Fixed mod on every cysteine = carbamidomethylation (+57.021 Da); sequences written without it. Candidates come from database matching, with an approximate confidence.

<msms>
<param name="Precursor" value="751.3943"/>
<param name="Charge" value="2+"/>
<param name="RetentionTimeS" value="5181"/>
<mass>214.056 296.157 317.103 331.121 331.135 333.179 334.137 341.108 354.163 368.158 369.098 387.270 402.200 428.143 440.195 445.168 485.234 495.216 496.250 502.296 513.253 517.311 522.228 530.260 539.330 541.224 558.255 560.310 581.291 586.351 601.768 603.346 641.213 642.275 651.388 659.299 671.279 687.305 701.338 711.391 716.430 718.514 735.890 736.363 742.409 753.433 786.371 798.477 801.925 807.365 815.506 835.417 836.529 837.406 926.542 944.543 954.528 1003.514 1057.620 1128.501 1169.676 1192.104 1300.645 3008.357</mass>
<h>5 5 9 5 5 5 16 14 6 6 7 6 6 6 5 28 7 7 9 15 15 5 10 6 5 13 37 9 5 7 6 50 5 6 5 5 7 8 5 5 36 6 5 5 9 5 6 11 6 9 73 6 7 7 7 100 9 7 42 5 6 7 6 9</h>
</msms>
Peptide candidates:
* NSDQLEVITDVLR [99%]
Chemical formula: C63H108N18O24 | Theoretical neutral mass: 1500.7784 Da | Bonds covered: 8 of 12 | Protein match: Nucleoporin nup44 (nup44, O42963) | Measured neutral mass: 1500.774 Da | Residues whose order the peaks leave open: N1-D3, V11-R13
Annotation: {"y3+ +VLR": 387.270, "y4+ +D": 502.296, "y5+ +T": 603.346, "y6+ +I": 716.430, "y7+ +V": 815.506, "y8+ +E": 944.543, "y9+ +L": 1057.620, "b3+ +NSD": 317.103, "b4+ +Q": 445.168, "b5+ +L": 558.255, "b6+ +E": 687.305, "b7+ +V": 786.371, "y7-NH3+": 798.477, "y8-H2O+": 926.542, "b4-NH3+": 428.143, "b5-NH3+": 541.224, "a5+": 530.260, "a6+": 659.299}

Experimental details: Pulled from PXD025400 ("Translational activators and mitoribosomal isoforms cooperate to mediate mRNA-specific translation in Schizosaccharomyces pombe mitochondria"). Sample source (organism): Schizosaccharomyces pombe 927. The sample: material: mitochondria; extract: anti-cMyc immunoprecipitate. Proteins were subjected to digestion with trypsin. Run on timsTOF Pro.